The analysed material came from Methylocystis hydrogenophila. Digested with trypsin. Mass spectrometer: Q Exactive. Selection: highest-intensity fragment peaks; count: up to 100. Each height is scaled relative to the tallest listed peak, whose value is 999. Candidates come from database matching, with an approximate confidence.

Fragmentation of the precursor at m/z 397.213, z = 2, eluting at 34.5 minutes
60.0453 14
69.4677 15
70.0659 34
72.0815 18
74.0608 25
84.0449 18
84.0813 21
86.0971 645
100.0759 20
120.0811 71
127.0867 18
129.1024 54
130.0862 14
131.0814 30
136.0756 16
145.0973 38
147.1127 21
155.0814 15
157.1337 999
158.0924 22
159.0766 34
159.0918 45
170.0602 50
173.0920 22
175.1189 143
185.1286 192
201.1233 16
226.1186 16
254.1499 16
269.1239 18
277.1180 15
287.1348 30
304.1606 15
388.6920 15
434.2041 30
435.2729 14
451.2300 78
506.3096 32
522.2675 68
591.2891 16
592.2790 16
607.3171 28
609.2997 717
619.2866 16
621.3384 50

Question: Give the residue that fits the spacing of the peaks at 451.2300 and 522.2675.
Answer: Gap of 71.0375 observed, consistent with residue mass 71.0371 for alanine (A).

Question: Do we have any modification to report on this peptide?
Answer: No.

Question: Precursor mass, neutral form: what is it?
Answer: Neutral mass: 792.411 Da; formula: (m/z − 1.00728) × 2.

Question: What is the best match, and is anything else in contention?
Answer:
1) AISAFER (firm)

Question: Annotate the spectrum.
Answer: imm S 60.0453; imm E-H2O 84.0449; imm L/I 86.0971; imm F 120.0811; SA-CO internal 131.0814; a2 157.1337; y1-NH3 158.0924; SA internal 159.0766; y1 175.1189; b2 185.1286; IS internal 201.1233; b3-H2O 254.1499; FE internal 277.1180; y2-NH3 287.1348; y2 304.1606; y3-NH3 434.2041; y3 451.2300; y4 522.2675; y5-H2O 591.2891; y5-NH3 592.2790; y5 609.2997

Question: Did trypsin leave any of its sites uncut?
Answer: It has none.

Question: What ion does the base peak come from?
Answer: The ion a2 gives the peak at m/z 157.1337; it corresponds to the first 2 residues (AI), charge 1+, minus CO.

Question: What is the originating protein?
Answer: Di-heme enzyme (EHO51_13200, A0A3G8M6H7, Methylocystis rosea), residues 184 to 190 (other genes whose proteins hold it: 1).